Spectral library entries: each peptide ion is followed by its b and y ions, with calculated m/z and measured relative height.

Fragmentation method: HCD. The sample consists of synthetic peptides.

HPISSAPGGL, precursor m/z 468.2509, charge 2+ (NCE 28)
* 132.102 , 360 [y(1)]
* 189.123 , 260 [y(2)]
* 235.119 , 210 [b(2)]
* 246.145 , 70 [y(3)]
* 343.198 , 999 [y(4)]
* 345.682 , 50 [b(7)^2+]
* 348.203 , 30 [b(3)]
* 374.193 , 70 [b(8)^2+]
* 402.704 , 80 [b(9)^2+]
* 414.235 , 20 [y(5)]
* 435.235 , 50 [b(4)]
* 522.267 , 50 [b(5)]
* 593.304 , 819 [b(6)]
* 701.383 , 20 [y(8)]
* 747.378 , 180 [b(8)]
* 804.400 , 370 [b(9)]

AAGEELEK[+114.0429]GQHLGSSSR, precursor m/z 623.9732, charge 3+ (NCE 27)
* 143.081 , 200 [b(2)]
* 200.103 , 110 [b(3)]
* 262.151 , 20 [y(2)]
* 329.146 , 80 [b(4)]
* 372.193 , 100 [y(7)^2+]
* 436.215 , 50 [y(4)]
* 458.188 , 60 [b(5)]
* 464.733 , 240 [y(9)^2+]
* 493.237 , 280 [y(5)]
* 500.241 , 20 [b(9)^2+]
* 571.272 , 70 [b(6)]
* 585.802 , 400 [y(10)^2+]
* 606.321 , 170 [y(6)]
* 632.799 , 60 [b(11)^2+]
* 650.324 , 509 [y(11)^2+]
* 689.341 , 40 [b(12)^2+]
* 700.315 , 30 [b(7)]
* 706.866 , 719 [y(12)^2+]
* 743.379 , 130 [y(7)]
* 771.387 , 709 [y(13)^2+]
* 835.908 , 150 [y(14)^2+]
* 864.419 , 999 [y(15)^2+]
* 871.438 , 60 [y(8)]
* 899.938 , 60 [y(16)^2+]
* 928.460 , 120 [y(9)]
* 942.453 , 50 [b(8)]
* 1170.597 , 20 [y(10)]

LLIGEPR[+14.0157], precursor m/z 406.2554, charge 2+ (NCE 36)
* 189.135 , 170 [y(1)]
* 227.175 , 200 [b(2)]
* 286.187 , 999 [y(2)]
* 415.230 , 20 [y(3)]
* 472.251 , 500 [y(4)]
* 585.336 , 609 [y(5)]
* 698.420 , 110 [y(6)]

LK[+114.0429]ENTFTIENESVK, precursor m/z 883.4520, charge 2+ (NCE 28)
* 147.113 , 120 [y(1)]
* 246.181 , 60 [y(2)]
* 333.213 , 120 [y(3)]
* 356.229 , 380 [b(2)]
* 462.256 , 60 [y(4)]
* 485.272 , 290 [b(3)]
* 576.299 , 190 [y(5)]
* 599.315 , 70 [b(4)]
* 700.362 , 120 [b(5)]
* 705.341 , 380 [y(6)]
* 717.349 , 40 [b(11)^2+]
* 818.425 , 380 [y(7)]
* 826.910 , 480 [y(13)^2+]
* 847.431 , 150 [b(6)]
* 919.473 , 579 [y(8)]
* 948.479 , 100 [b(7)]
* 1061.563 , 100 [b(8)]
* 1066.542 , 509 [y(9)]
* 1167.589 , 330 [y(10)]
* 1190.605 , 50 [b(9)]
* 1281.632 , 509 [y(11)]
* 1410.675 , 999 [y(12)]

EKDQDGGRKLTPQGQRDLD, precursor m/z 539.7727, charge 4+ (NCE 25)
* 134.045 , 222 [y(1)]
* 464.728 , 555 [y(8)^2+]
* 485.251 , 111 [b(13)^3+]
* 514.278 , 999 [y(14)^3+]
* 595.306 , 111 [y(16)^3+]
* 614.818 , 111 [b(11)^2+]
* 616.257 , 111 [b(5)]
* 633.649 , 888 [y(17)^3+]
* 675.015 , 111 [b(18)^3+]
* 703.337 , 555 [y(6)]

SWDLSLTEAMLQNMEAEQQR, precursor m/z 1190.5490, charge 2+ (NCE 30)
* 175.119 , 320 [y(1)]
* 274.119 , 350 [b(2)]
* 303.178 , 110 [y(2)]
* 389.146 , 999 [b(3)]
* 431.236 , 440 [y(3)]
* 560.279 , 390 [y(4)]
* 589.262 , 160 [b(5)]
* 631.316 , 759 [y(5)]
* 760.358 , 480 [y(6)]
* 891.399 , 360 [y(7)]
* 1003.473 , 120 [b(9)]
* 1005.442 , 739 [y(8)]
* 1133.500 , 819 [y(9)]
* 1134.514 , 420 [b(10)]
* 1246.584 , 839 [y(10)]
* 1247.598 , 509 [b(11)]
* 1377.625 , 659 [y(11)]
* 1448.662 , 500 [y(12)]
* 1577.705 , 130 [y(13)]
* 1678.752 , 350 [y(14)]